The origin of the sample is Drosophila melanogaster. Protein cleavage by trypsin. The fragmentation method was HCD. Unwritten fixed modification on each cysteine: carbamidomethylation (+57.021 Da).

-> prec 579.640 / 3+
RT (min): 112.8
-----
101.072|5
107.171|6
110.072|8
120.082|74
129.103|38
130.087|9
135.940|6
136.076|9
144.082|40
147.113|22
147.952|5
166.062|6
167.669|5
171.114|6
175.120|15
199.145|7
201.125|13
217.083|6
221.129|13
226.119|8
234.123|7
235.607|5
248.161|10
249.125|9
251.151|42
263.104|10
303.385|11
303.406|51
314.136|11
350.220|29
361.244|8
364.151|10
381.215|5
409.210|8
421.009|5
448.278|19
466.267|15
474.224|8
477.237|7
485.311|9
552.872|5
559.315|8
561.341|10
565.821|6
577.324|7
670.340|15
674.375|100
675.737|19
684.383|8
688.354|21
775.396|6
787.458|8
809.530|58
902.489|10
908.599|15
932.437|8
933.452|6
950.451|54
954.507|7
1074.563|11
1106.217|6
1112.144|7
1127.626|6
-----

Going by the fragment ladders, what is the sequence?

Given a precursor m/z of 579.640 and a charge of 3+, the neutral mass equals 1735.898 Da.

y series, reading in from the C-terminus, initial value water plus a proton (19.018):
y1 147.113: +128.095 = K
y2 248.161: +101.048 = T
y3 361.244: +113.083 = L/I
y4 448.278: +87.034 = S
y5 577.324: +129.046 = E
y6 674.375: +97.051 = P
y7 787.458: +113.083 = L/I
y8 902.489: +115.031 = D
What remains between the final y ion and the whole peptide (MH+)? 834.42 = residues left unassigned

Reading the b ions from the N-terminus, with a proton (1.007) as the start:
b? 474.224: +473.217 = residues left unassigned
b? 688.354: +214.130 = perhaps L/I + T (order unknown)
b? 950.451: +262.097 = perhaps D + F, or M + M (order unknown)

Across the two ladders, b 688.354 to the complement of y 902.489: 147.07 = F

Sequence with mass gaps: {473.217}{214.130}FDLPESLTK. Any L could be I.

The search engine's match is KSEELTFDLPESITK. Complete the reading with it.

473.217 Da is KSEE, whose residues add up to 473.212.
214.130 Da is LT, whose residues add up to 214.132.
The whole peptide comes to 1735.888 Da, against 1735.898 measured.

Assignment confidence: very strong, 99%
Ions assigned:
| m/z | ion |
|---|---|
| 120.082 | imm F |
| 129.103 | y_1-H2O |
| 130.087 | y_1-NH3 |
| 147.113 | y_1 |
| 248.161 | y_2 |
| 314.136 | int PES |
| 361.244 | y_3 |
| 364.151 | int TFD |
| 409.210 | b_7-H2O^2 |
| 448.278 | y_4 |
| 474.224 | b_4 |
| 477.237 | int LTFD |
| 559.315 | y_5-H2O |
| 577.324 | y_5 |
| 670.340 | b_6-H2O |
| 674.375 | y_6 |
| 688.354 | b_6 |
| 787.458 | y_7 |
| 902.489 | y_8 |
| 932.437 | b_8-H2O |
| 950.451 | b_8 |